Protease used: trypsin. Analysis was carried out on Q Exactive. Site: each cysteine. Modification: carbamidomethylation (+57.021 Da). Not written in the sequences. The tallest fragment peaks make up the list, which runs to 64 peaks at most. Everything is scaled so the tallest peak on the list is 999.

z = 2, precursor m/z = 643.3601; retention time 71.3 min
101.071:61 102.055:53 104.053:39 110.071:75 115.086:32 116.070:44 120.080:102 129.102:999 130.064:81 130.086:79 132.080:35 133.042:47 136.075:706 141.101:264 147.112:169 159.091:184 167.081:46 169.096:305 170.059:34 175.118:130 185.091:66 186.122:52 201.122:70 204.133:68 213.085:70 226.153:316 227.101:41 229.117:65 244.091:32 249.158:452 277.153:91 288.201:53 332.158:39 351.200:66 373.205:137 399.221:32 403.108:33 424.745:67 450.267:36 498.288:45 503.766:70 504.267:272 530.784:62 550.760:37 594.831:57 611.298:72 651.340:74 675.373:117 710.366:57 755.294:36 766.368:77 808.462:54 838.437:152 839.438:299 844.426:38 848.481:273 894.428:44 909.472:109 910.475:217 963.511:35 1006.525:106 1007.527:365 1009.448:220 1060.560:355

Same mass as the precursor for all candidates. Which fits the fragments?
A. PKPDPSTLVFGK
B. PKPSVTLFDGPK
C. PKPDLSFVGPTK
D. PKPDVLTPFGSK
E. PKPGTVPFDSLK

It is A, PKPDPSTLVFGK. How many b and y ions match? 11 for A, 6 for B, 8 for C, 9 for D and 6 for E.

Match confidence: high
Marked peaks:
- 147.112: y1
- 204.133: y2
- 351.200: y3
- 450.267: y4
- 848.481: y8
- 424.745: y8²⁺
- 963.511: y9
- 1060.560: y10
- 530.784: y10²⁺
- 594.831: y11²⁺
- 226.153: b2
- 129.102: y1-H2O
- 130.086: y1-NH3
- 186.122: y2-H2O
- 120.080: imm. F